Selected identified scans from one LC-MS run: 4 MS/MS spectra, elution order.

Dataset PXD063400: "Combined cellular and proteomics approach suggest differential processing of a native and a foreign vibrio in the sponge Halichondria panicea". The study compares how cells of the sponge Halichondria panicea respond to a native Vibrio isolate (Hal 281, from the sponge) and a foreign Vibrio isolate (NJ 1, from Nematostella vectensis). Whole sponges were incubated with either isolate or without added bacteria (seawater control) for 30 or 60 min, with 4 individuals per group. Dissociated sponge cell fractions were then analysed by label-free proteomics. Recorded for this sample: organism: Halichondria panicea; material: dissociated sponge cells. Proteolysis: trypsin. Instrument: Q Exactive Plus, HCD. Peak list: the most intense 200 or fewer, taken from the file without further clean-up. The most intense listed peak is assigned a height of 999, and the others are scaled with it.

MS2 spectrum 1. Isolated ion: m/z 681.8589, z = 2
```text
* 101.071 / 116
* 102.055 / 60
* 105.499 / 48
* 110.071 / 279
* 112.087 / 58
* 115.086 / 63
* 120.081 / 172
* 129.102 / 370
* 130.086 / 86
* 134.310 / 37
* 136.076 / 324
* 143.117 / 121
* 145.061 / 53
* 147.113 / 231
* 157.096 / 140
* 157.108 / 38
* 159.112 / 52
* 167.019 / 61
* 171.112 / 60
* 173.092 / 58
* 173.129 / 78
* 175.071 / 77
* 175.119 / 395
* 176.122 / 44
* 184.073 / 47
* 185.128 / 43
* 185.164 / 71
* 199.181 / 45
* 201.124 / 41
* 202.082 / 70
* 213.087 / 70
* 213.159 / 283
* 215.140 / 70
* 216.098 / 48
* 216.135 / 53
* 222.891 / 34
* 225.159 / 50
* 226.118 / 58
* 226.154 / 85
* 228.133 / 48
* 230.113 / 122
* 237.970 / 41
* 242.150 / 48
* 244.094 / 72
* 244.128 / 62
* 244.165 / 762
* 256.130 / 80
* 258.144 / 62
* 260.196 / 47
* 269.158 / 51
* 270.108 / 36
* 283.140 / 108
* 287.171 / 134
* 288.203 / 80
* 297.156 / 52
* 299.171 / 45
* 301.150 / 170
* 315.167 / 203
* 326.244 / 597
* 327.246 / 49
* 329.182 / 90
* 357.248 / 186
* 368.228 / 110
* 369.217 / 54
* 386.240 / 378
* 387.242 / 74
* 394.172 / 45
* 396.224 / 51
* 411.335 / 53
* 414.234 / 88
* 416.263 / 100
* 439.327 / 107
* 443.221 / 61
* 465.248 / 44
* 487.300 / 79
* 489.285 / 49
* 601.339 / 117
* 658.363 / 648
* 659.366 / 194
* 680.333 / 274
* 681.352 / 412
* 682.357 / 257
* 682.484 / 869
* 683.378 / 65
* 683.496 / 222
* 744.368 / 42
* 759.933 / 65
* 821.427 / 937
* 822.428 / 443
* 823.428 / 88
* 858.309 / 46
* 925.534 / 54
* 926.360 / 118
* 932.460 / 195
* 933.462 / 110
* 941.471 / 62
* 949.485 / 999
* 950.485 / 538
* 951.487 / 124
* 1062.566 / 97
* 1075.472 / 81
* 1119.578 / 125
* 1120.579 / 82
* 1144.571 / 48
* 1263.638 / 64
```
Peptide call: VGSGIQYGNAQLR
P(correct): 0.99
Mods: none | Molecular formula: C58H95N19O19 | Monoisotopic mass: 1361.7052 Da | Bond coverage: 12 of 12
Identified fragments:
mz,ion
175.119,y1+
288.203,y2+
416.263,y3+
487.300,y4+
601.339,y5+
658.363,y6+
821.427,y7+
949.485,y8+
1062.566,y9+
1119.578,y10+
1263.638,y12+
157.096,b2+
244.128,b3+
301.150,b4+
414.234,b5+
157.108,y1-H2O+
932.460,y8-NH3+
226.118,b3-H2O+
283.140,b4-H2O+
396.224,b5-H2O+
744.368,b8-H2O+
129.102,a2+
216.135,a3+
386.240,a5+
143.117,internal-GI-CO
145.061,internal-GS
171.112,internal-GI
184.073,internal-GSG-H2O
202.082,internal-GSG
242.150,internal-IQ
258.144,internal-SGI
299.171,internal-GIQ
315.167,internal-GSGI
101.071,imm Q
112.087,imm R-NH3
136.076,imm Y
176.122,y1+ isotope
387.242,a5+ isotope
659.366,y6+ isotope
822.428,y7+ isotope
823.428,y7+ 2nd isotope
933.462,y8-NH3+ isotope
950.485,y8+ isotope
951.487,y8+ 2nd isotope
1120.579,y10+ isotope

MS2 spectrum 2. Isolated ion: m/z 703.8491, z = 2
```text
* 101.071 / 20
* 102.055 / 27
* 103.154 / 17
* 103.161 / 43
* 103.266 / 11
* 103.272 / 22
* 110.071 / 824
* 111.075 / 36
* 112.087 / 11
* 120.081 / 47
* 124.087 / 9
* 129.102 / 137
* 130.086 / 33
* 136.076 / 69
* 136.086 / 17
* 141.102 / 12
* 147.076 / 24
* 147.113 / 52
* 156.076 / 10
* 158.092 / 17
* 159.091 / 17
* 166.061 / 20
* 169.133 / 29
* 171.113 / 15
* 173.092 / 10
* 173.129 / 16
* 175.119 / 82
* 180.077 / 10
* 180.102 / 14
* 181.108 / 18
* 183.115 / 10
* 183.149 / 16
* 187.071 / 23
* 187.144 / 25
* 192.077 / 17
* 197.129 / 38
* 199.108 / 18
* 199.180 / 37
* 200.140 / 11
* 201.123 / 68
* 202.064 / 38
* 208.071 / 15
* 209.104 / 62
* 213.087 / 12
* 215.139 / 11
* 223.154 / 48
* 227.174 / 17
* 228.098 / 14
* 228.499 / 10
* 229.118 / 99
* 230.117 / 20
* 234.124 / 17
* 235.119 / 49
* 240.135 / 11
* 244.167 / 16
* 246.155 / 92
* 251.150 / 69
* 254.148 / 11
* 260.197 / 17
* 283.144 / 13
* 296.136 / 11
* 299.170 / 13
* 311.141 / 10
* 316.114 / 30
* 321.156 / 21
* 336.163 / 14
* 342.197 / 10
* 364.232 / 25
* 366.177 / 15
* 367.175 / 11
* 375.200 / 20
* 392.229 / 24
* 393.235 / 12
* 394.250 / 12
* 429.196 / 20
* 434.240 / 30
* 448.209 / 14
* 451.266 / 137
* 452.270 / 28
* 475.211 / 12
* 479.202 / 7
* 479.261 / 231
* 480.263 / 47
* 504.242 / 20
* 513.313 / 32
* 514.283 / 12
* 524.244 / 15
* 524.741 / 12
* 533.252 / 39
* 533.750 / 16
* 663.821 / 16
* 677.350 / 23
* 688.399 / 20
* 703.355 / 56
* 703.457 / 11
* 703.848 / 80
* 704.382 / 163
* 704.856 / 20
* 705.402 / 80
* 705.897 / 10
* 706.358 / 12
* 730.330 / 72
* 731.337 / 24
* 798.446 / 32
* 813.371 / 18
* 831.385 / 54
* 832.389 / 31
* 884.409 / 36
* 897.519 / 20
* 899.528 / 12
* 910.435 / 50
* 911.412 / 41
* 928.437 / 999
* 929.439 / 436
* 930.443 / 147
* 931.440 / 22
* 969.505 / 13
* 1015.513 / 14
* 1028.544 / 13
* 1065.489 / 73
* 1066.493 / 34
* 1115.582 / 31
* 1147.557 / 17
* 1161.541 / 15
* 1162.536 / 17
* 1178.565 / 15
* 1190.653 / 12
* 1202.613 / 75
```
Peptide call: DLLHPTPEEEAR
P(correct): 0.99
Mods: none | Molecular formula: C60H95N17O22 | Monoisotopic mass: 1405.6838 Da | Bond coverage: 9 of 11
Identified fragments:
mz,ion
175.119,y1+
246.155,y2+
375.200,y3+
504.242,y4+
730.330,y6+
831.385,y7+
928.437,y8+
1065.489,y9+
533.252,y9++
1178.565,y10+
229.118,b2+
342.197,b3+
479.261,b4+
1161.541,b10+
158.092,y1-NH3+
813.371,y7-H2O+
910.435,y8-H2O+
911.412,y8-NH3+
524.244,y9-H2O++
201.123,a2+
451.266,a4+
703.848,parent++
171.113,internal-PT-CO
199.108,internal-PT
199.180,internal-LL-CO
223.154,internal-LH-CO
227.174,internal-LL
235.119,internal-HP
251.150,internal-LH
364.232,internal-LLH
102.055,imm E
110.071,imm H
112.087,imm R-NH3
111.075,imm H isotope
452.270,a4+ isotope
480.263,b4+ isotope
524.741,y9-H2O++ isotope
533.750,y9++ isotope
731.337,y6+ isotope
832.389,y7+ isotope
929.439,y8+ isotope
930.443,y8+ 2nd isotope
931.440,y8+ 3rd isotope
1066.493,y9+ isotope
1162.536,b10+ isotope

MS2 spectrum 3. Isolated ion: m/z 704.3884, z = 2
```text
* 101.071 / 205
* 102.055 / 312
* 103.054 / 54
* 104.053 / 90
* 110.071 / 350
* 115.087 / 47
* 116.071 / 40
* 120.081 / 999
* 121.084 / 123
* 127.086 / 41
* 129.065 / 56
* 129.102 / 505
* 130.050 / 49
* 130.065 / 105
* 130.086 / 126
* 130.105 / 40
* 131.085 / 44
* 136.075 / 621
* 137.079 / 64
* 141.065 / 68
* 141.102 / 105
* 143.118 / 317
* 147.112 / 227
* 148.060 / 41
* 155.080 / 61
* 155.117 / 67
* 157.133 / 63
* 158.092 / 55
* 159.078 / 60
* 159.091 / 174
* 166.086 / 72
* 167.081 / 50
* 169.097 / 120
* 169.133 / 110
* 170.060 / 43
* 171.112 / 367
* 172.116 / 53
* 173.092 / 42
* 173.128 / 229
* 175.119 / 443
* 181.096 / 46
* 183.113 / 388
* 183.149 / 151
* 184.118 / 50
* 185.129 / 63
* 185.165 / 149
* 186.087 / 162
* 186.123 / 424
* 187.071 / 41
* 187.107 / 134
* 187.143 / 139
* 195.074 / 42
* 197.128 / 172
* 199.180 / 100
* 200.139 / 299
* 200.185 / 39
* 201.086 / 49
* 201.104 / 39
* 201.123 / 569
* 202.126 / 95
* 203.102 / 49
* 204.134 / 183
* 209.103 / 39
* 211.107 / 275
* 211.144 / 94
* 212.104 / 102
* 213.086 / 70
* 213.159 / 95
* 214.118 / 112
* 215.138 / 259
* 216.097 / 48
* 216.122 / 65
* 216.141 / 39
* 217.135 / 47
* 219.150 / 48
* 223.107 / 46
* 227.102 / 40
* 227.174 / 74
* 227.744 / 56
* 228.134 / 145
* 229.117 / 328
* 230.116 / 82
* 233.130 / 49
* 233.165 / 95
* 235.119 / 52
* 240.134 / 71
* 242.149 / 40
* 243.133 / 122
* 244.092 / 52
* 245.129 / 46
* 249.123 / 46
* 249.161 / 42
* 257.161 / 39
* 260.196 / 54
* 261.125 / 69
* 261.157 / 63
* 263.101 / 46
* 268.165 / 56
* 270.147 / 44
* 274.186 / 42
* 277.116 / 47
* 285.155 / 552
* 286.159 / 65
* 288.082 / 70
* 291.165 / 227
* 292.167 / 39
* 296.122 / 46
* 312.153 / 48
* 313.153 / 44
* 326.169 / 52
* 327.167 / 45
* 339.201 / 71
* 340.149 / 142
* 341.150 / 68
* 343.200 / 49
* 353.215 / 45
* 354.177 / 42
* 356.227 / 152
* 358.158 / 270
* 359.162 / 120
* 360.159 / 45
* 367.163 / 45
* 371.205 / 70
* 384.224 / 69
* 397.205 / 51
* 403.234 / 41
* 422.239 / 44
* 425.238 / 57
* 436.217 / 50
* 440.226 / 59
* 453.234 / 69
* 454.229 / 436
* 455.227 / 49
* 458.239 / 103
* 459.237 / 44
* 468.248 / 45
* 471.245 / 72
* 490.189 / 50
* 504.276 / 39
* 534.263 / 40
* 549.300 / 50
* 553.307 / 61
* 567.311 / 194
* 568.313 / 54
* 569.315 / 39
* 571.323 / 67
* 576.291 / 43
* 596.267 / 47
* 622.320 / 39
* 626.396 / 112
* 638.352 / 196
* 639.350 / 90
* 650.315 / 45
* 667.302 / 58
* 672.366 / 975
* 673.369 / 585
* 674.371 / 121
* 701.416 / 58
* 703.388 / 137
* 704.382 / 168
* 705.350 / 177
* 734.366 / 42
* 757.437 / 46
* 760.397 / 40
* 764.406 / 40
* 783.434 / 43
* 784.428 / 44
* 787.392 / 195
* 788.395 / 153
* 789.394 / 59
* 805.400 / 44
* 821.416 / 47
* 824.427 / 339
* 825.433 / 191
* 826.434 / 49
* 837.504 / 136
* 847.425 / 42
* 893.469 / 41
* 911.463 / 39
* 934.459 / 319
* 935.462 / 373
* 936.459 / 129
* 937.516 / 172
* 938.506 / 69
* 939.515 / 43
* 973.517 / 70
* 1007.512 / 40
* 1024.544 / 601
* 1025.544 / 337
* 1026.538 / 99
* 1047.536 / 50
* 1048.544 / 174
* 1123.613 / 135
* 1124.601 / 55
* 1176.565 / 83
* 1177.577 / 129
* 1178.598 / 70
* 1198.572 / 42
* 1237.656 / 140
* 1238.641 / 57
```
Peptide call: VANVSLWALYSGK
P(correct): 0.99
Mods: none | Molecular formula: C66H102N16O18 | Monoisotopic mass: 1406.7558 Da | Bond coverage: 11 of 12
Identified fragments:
mz,ion
147.112,y1+
204.134,y2+
291.165,y3+
454.229,y4+
567.311,y5+
638.352,y6+
824.427,y7+
937.516,y8+
1024.544,y9+
1123.613,y10+
1237.656,y11+
171.112,b2+
285.155,b3+
384.224,b4+
129.102,y1-H2O+
130.086,y1-NH3+
186.123,y2-H2O+
187.107,y2-NH3+
436.217,y4-H2O+
549.300,y5-H2O+
1007.512,y9-NH3+
553.307,y10-H2O++
143.118,a2+
257.161,a3+
356.227,a4+
704.382,parent++
371.205,internal-LWA
458.239,internal-SLWA
136.075,imm Y
159.091,imm W
137.079,imm Y isotope
172.116,b2+ isotope
286.159,b3+ isotope
292.167,y3+ isotope
568.313,y5+ isotope
569.315,y5+ 2nd isotope
639.350,y6+ isotope
825.433,y7+ isotope
826.434,y7+ 2nd isotope
1025.544,y9+ isotope

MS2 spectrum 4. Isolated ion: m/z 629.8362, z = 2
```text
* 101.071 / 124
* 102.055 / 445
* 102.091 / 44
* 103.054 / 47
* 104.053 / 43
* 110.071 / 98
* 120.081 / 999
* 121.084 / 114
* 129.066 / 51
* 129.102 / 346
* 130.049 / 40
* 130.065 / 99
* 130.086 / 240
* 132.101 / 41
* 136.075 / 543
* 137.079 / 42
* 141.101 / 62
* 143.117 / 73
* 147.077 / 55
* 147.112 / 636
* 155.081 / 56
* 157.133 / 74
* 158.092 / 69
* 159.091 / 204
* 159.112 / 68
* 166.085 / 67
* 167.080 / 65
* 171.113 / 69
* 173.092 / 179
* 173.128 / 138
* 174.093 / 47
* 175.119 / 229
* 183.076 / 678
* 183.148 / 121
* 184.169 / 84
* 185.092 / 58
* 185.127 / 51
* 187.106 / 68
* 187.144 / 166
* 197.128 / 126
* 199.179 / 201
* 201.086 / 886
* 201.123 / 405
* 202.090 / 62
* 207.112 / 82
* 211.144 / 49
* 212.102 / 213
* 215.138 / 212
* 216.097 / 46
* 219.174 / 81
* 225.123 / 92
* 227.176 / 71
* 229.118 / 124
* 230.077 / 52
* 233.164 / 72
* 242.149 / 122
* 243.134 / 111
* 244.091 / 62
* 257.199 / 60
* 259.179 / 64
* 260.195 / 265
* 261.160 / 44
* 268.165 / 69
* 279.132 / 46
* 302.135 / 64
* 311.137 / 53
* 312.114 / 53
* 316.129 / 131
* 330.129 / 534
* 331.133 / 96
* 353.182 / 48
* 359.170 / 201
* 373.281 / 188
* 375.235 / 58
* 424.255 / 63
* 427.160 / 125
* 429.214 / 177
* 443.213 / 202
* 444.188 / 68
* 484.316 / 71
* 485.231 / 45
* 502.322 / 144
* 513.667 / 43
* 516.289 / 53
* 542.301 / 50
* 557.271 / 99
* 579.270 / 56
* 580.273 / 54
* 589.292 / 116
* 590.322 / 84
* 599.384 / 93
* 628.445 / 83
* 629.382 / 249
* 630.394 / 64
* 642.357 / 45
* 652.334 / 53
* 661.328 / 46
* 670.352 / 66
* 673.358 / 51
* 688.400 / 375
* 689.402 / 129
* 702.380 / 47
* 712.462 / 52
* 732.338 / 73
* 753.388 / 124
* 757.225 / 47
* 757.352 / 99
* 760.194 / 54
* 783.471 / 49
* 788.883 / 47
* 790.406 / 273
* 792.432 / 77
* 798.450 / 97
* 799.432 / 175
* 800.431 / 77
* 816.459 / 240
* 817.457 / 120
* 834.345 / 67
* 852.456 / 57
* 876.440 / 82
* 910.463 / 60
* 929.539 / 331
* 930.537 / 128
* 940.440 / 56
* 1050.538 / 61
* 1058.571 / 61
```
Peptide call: (+42.01)-SAELQWELIK
P(correct): 0.99
Mods: acetylation on the N-terminus | Molecular formula: C58H91N13O18 | Monoisotopic mass: 1257.6605 Da | Bond coverage: 9 of 9
Identified fragments:
mz,ion
147.112,y1+
260.195,y2+
373.281,y3+
502.322,y4+
688.400,y5+
816.459,y6+
929.539,y7+
130.049,b1+
201.086,b2+
330.129,b3+
443.213,b4+
757.352,b6+
129.102,y1-H2O+
130.086,y1-NH3+
484.316,y4-H2O+
798.450,y6-H2O+
799.432,y6-NH3+
183.076,b2-H2O+
312.114,b3-H2O+
102.055,a1+
173.092,a2+
302.135,a3+
199.179,internal-LI-CO
215.138,internal-EL-CO
225.123,internal-EL-H2O
227.176,internal-LI
242.149,internal-LQ
243.134,internal-EL
316.129,internal-WE
429.214,internal-WEL
444.188,internal-QWE
557.271,internal-ELQW
101.071,imm Q
159.091,imm W
174.093,a2+ isotope
202.090,b2+ isotope
331.133,b3+ isotope
689.402,y5+ isotope
800.431,y6-NH3+ isotope
817.457,y6+ isotope
930.537,y7+ isotope